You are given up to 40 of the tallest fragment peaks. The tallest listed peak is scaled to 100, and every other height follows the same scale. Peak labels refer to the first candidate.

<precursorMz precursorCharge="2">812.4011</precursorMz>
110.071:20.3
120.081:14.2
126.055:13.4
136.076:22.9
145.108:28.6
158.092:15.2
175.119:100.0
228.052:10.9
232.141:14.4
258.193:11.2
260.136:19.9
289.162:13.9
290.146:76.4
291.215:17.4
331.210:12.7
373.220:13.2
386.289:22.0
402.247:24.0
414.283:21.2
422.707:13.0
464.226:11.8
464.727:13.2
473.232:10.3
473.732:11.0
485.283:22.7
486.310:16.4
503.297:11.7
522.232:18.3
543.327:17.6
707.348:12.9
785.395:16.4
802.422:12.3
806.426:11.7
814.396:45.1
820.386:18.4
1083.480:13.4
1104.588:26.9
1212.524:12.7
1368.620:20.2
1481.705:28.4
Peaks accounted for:
y1	175.119
y2	290.146
b1	258.193
b3	414.283
b4	543.327
y1-NH3	158.092
a3	386.289
imm(F)	120.081
intact tag	145.108
Ranked matches:
  [iTRAQ4plex]-LGVEFDEITADDR (90%)
Modifications: an iTRAQ 4-plex tag on the N-terminus; Formula: C67[13C]3H110N17[15N]O26; Error: -2.0 ppm; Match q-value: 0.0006; Protein match: Fatty acid-binding protein, adipocyte (Fabp4, P04117); Protein positions: 67-79; Observed mass: 1622.788 Da

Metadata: Source species: Mus musculus. Sample details: material: sperm; itraq mix: Cmtm4 knockout and wild type. The digesting enzyme was trypsin. The mass spectrometer used for acquisition was Q Exactive.